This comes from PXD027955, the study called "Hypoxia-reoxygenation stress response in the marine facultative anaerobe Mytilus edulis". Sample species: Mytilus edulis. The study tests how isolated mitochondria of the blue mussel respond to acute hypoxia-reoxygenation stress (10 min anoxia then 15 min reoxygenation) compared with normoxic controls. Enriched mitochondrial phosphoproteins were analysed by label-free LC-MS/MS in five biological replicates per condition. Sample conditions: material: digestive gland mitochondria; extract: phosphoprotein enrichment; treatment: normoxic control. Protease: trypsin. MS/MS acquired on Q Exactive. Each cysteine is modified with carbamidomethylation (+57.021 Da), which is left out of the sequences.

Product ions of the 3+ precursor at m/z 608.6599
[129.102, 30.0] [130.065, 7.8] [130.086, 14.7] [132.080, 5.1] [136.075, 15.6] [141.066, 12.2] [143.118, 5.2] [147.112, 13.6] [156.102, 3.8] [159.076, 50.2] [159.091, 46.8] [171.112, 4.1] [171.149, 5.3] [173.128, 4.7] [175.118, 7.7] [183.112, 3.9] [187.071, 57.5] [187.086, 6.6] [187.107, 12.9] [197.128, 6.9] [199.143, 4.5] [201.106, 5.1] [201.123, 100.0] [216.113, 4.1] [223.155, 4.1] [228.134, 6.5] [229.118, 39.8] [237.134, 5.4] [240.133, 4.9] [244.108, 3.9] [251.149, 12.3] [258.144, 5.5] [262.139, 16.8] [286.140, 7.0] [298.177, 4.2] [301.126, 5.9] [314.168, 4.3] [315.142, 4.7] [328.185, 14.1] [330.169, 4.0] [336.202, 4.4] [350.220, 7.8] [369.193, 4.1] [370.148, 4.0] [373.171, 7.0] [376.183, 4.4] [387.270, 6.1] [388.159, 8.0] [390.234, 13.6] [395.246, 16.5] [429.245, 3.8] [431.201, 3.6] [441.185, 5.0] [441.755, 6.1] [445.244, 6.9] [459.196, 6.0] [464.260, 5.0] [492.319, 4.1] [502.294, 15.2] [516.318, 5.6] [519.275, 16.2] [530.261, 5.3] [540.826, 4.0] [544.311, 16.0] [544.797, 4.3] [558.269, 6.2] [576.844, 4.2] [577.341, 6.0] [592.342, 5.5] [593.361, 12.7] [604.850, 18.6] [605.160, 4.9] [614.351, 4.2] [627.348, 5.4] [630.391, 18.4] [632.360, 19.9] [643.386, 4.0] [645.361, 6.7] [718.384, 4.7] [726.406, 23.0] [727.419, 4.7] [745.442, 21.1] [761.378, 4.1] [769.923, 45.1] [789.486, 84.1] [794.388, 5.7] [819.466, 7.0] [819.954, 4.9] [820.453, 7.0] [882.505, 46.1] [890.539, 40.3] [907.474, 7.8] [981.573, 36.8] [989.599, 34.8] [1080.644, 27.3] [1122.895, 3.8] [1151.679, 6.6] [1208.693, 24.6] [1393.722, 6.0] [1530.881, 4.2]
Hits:
  DAVSGWGAVVHIIEKDK: 0.99
Modifications: none; Chemical formula: C82H130N22O25; Calculated monoisotopic mass: 1822.9577 Da; Precursor error: +0.1 ppm; Backbone bonds with an ion: 14 of 16; Taxon: Mytilus edulis; Order not shown by the fragments: D1-A2, G5-W6
Peak labels: 147.112 [y1]; 262.139 [y2]; 390.234 [y3]; 519.275 [y4]; 632.360 [y5]; 745.442 [y6]; 882.505 [y7]; 441.755 [y7 2+]; 981.573 [y8]; 1080.644 [y9]; 540.826 [y9 2+]; 1151.679 [y10]; 1208.693 [y11]; 604.850 [y11 2+]; 726.406 [y13 2+]; 769.923 [y14 2+]; 819.466 [y15 2+]; 187.071 [b2]; 286.140 [b3]; 373.171 [b4]; 129.102 [y1-H2O]; 130.086 [y1-NH3]; 187.107 [y3-NH3 2+]; 614.351 [y5-H2O]; 159.076 [a2]; 258.144 [a3]; 143.118 [internal AV-CO]; 171.112 [internal AV]; 171.149 [internal VV-CO]; 199.143 [internal VV]; 216.113 [internal GW-CO]; 223.155 [internal HI-CO]; 228.134 [internal GAV]; 237.134 [internal VH]; 244.108 [internal GW]; 251.149 [internal HI]; 301.126 [internal GWG]; 315.142 [internal WGA]; 336.202 [internal VVH]; 350.220 [internal VHI]; 388.159 [internal SGWG]; 159.091 [immonium W]
Another precursor seems to contribute: DIVTPVTFVVK/2 at m/z 609.36, with 229.118 [b2]; 328.185 [b3]; 492.319 [y4]; 593.361 [y5]; 789.486 [y7]; 890.539 [y8]; 989.599 [y9]